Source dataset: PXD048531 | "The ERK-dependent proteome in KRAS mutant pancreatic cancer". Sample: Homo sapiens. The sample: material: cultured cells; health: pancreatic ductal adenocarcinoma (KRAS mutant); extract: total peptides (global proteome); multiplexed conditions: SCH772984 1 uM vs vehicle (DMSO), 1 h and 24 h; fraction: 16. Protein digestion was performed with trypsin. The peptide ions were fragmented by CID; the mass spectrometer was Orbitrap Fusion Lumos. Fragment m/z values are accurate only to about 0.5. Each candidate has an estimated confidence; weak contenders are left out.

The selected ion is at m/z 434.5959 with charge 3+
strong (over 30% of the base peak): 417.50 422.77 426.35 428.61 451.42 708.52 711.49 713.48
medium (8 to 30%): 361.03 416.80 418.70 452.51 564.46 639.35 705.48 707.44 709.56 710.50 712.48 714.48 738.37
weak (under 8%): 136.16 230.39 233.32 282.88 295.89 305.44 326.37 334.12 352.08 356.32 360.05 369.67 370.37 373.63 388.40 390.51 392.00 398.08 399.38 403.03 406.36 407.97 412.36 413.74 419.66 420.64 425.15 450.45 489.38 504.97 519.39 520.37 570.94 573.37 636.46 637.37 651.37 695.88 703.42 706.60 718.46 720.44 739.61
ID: (tmtpro)-AGMSSLK(tmtpro)
Estimated probability: 60%
Other contenders: (tmtpro)-SAGAM(ox)LK(tmtpro) 15%; something else 25%
Different peptides fit this precursor.
Labelled peaks (top candidate): b5-H2O++ or y4-H2O++ = 361.03, b6-H2O++ = 417.50, b6++ = 426.35, precursor-H2O+++ = 428.61, y1 = 451.42, y1 13C = 452.51, y2 = 564.46, b5 or y4 = 738.37